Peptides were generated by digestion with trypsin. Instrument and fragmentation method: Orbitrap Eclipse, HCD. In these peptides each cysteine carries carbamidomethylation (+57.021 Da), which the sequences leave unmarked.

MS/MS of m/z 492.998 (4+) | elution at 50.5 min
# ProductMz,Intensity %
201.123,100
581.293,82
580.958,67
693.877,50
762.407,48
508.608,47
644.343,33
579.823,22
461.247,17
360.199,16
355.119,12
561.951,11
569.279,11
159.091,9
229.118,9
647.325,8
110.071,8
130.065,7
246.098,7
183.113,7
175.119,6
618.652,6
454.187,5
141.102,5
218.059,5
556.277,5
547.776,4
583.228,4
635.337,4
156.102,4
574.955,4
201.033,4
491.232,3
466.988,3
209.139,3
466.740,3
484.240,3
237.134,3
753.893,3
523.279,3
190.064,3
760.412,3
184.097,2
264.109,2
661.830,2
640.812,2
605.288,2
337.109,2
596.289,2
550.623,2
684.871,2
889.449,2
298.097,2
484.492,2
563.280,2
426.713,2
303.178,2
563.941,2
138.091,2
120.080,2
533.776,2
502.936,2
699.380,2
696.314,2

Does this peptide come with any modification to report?
No.

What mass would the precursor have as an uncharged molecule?
Applying (m/z − 1.00728) × 4 yields 1967.963 Da.

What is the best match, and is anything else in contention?
1. DLGCHVELRELWTGQR, secure, 99%

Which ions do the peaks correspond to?
110.071: immonium H; 159.091: immonium W; 175.119: y1+; 190.064: GC-CO internal; 201.123: a2+; 209.139: HV-CO internal; 218.059: GC internal; 229.118: b2+; 237.134: HV internal; 298.097: CH internal; 303.178: y2+; 355.119: GCH internal; 360.199: y3+; 454.187: GCHV internal; 461.247: y4+; 508.608: y12+++; 523.279: y8++; 556.277: b14+++; 561.951: y13+++; 579.823: y9++; 580.958: y14+++; 581.293: y14+++ 13C; 583.228: b5+; 605.288: b10++; 618.652: y15+++; 635.337: y10-H2O++; 644.343: y10++; 647.325: y5+; 661.830: b11++; 684.871: y11-H2O++; 693.877: y11++; 753.893: y12-NH3++; 760.412: y6+; 762.407: y12++; 889.449: y7+

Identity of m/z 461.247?
It is y4+ at m/z 461.247: the last 4 residues (TGQR), charge 1+.

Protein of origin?
Armadillo repeat-containing protein 6 (ARMC6, Q6NXE6), residues 481 to 496.